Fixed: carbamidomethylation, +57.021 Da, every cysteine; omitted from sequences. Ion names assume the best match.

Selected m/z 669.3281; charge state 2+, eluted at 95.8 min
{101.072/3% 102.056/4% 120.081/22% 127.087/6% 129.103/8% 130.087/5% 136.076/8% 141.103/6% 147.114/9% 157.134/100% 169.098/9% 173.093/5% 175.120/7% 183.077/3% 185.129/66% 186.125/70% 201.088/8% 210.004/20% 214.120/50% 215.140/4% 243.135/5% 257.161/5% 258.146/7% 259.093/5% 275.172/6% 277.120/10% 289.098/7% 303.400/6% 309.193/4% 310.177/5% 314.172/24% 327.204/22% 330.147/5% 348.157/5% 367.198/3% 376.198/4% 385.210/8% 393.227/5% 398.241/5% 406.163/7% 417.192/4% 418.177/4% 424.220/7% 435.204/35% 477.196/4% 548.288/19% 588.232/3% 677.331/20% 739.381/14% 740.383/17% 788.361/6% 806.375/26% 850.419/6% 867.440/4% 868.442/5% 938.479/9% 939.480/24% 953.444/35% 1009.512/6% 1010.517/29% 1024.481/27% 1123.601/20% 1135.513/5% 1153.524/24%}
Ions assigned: 157.134 (a2), 185.129 (b2), 435.204 (y3), 953.444 (y7), 1024.481 (y8), 806.375 (y6), 1153.524 (y9), 314.172 (b3), 120.081 (immonium F), 677.331 (y5), 548.288 (y4), 277.120 (internal FE), 147.114 (y1), 201.088 (internal EA), 129.103 (y1-H2O), 385.210 (b4), 258.146 (y2-NH3), 289.098 (internal CQ), 406.163 (internal FEE), 275.172 (y2), 788.361 (y6-H2O), 243.135 (internal IE), 173.093 (internal EA-CO), 1135.513 (y9-H2O), 348.157 (internal EAF), 330.147 (internal EAF-H2O), 257.161 (y2-H2O), 259.093 (internal EE), 130.087 (y1-NH3), 477.196 (internal EAFE), 102.056 (immonium E), 418.177 (y3-NH3), 215.140 (internal IE-CO), 417.192 (y3-H2O), 183.077 (internal EA-H2O), 101.072 (immonium Q), 367.198 (b4-H2O)
Peptide matches:
  AIEAFEEICQK (prob. 0.99)
Formula: C58H92N14O20S | Monoisotopic mass: 1336.6333 Da | Precursor error: +6.2 ppm | Share of listed intensity explained: 59% | Bond coverage: 9 of 10 | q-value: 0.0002 | Protein: Leucine-rich PPR motif-containing protein, mitochondrial (bsf, Q9VJ86) | Taxon: Drosophila melanogaster | Observed mass: 1336.642 Da

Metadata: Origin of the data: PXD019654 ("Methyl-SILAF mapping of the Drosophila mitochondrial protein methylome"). The sample comes from Drosophila melanogaster. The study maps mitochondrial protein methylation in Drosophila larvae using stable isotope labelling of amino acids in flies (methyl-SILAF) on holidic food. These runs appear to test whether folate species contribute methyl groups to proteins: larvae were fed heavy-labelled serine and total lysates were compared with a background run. Larvae grown on holidic food with light or isotope-labelled serine; total larval proteins reduced, alkylated, trypsin-digested, desalted on C18; LC-MS/MS on Q Exactive HF. Enzyme used for proteolysis: trypsin. Peptides were fragmented with HCD.